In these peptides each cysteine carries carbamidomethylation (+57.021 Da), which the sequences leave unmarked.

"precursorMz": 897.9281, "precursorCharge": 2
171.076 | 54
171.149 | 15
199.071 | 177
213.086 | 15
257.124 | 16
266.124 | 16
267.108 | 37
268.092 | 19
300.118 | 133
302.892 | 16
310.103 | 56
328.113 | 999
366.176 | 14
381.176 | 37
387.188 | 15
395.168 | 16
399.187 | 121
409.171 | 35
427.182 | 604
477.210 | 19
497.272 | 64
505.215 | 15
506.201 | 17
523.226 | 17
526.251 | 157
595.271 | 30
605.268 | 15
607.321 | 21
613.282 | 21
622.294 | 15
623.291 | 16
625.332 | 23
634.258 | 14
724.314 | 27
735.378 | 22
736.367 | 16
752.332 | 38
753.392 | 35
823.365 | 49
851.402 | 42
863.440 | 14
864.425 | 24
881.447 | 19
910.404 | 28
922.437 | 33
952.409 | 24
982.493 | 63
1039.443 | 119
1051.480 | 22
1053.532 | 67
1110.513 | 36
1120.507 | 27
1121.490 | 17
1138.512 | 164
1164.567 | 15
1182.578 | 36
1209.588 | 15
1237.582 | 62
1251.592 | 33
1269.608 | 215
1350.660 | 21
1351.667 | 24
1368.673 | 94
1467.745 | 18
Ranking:
- (+26)-DGEVVSEATQQQHEVL (0.90)
Modified residues: an acetaldehyde adduct on the N-terminus; Calculated monoisotopic mass: 1793.8432 Da; Precursor mass error: -0.8 ppm; Explained intensity: 79%; Bonds covered: 11 of 15; Species: Mus musculus
Labelled peaks: 171.076 -> a2+, 199.071 -> b2+, 257.124 -> QQ internal, 266.124 -> QH internal, 267.108 -> HE internal, 300.118 -> a3+, 310.103 -> b3-H2O+, 328.113 -> b3+, 366.176 -> HEV internal, 387.188 -> VSEA internal, 395.168 -> QHE internal, 399.187 -> a4+, 409.171 -> b4-H2O+, 427.182 -> b4+, 497.272 -> y4+, 523.226 -> QQHE internal, 526.251 -> b5+, 595.271 -> b6-H2O+, 607.321 -> y5-H2O+, 613.282 -> b6+, 625.332 -> y5+, 724.314 -> b7-H2O+, 735.378 -> y6-H2O+, 736.367 -> y6-NH3+, 753.392 -> y6+, 863.440 -> y7-H2O+, 864.425 -> y7-NH3+, 881.447 -> y7+, 982.493 -> y8+, 1053.532 -> y9+, 1164.567 -> y10-H2O+, 1182.578 -> y10+, 1251.592 -> y11-H2O+, 1269.608 -> y11+, 1350.660 -> y12-H2O+, 1351.667 -> y12-H2O+ M+1, 1368.673 -> y12+, 1467.745 -> y13+

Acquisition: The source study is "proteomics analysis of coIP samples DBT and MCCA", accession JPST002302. Sampled organism(s): Mus musculus. The sample: treatment: IgG control pull-down. Digestion protease: trypsin. Acquired on Q Exactive with HCD.